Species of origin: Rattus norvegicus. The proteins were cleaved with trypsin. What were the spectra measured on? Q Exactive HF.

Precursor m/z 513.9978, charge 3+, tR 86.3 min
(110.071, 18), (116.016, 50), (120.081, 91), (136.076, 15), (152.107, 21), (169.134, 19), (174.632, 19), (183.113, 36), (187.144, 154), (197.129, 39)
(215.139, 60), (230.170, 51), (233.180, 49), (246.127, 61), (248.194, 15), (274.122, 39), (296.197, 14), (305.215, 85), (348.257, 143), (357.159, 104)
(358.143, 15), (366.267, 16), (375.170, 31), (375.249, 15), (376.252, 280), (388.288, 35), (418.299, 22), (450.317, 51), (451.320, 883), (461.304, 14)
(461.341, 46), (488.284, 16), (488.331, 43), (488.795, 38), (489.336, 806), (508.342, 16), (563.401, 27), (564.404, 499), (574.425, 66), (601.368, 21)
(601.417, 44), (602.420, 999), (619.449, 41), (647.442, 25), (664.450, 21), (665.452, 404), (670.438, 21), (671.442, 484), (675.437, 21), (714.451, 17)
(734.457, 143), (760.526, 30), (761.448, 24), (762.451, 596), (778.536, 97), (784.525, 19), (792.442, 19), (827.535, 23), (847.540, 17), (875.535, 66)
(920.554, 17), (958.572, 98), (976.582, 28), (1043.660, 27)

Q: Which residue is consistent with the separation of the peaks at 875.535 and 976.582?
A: With a residue mass of 101.048, threonine (T) matches the gap of 101.047.

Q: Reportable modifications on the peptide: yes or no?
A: Yes, as follows: a TMTpro tag on the N-terminus, carbamidomethylation on C4 and a TMTpro tag on K8.

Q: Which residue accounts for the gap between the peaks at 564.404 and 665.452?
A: A difference of 101.048 is observed; it matches threonine (T), residue mass 101.048.

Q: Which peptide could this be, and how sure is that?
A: (+304.21)-ALLC(+57.02)LTLK(+304.21)
Confidence: confident

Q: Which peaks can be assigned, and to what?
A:
* 451.320 = y1
* 564.404 = y2
* 665.452 = y3
* 778.536 = y4
* 376.252 = b1
* 489.336 = b2
* 602.420 = b3
* 762.451 = b4
* 875.535 = b5
* 976.582 = b6
* 647.442 = y3-H2O
* 760.526 = y4-H2O
* 920.554 = y5-H2O
* 958.572 = b6-H2O
* 348.257 = a1
* 461.341 = a2
* 574.425 = a3
* 734.457 = a4
* 847.540 = a5
* 187.144 = int. LT-CO
* 197.129 = int. LT-H2O
* 215.139 = int. LT
* 246.127 = int. LC(+57.02)-CO
* 274.122 = int. LC(+57.02)
* 357.159 = int. C(+57.02)LT-H2O
* 375.170 = int. C(+57.02)LT
* 305.215 = cleaved tag

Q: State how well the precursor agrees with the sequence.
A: Since the calculated m/z is 513.9978, the error works out to 0.0 ppm.

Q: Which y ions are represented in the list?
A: y1, y2, y3 and y4.

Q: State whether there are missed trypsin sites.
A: The peptide contains none.